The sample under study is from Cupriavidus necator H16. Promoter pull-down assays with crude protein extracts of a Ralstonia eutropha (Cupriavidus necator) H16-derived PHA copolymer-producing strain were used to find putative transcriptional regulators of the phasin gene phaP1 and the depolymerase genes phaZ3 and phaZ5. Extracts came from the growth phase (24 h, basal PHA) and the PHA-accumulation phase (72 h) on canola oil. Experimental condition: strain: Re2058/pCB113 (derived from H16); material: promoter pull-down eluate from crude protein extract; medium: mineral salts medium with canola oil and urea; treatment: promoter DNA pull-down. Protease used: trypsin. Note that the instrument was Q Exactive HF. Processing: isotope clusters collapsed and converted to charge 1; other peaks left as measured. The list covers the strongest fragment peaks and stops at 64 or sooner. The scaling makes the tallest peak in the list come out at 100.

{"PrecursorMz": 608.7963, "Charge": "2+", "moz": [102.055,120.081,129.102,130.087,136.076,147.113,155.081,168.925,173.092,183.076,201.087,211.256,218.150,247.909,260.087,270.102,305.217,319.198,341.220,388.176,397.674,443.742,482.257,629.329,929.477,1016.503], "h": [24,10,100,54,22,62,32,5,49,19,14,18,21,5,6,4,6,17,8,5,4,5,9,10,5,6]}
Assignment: EASGDKFYTAK
Certainty: almost certain
Close rivals: none close
Chemical formula: C54H81N13O19 | Calculated monoisotopic mass: 1215.5772 Da | Precursor error: +0.7 ppm | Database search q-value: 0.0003 | Organism: Cupriavidus necator | Order taken from the database: E1-A2, G4-K6
Peak labels: 102.055: a1 | 120.081: imm. F | 129.102: y1-18 | 130.087: y1-17 | 136.076: imm. Y | 147.113: y1 | 173.092: a2 | 183.076: b2-18 | 201.087: b2 | 218.150: y2 | 260.087: internal SGD | 319.198: y3 | 482.257: y4 | 629.329: y5 | 929.477: y8 | 1016.503: y9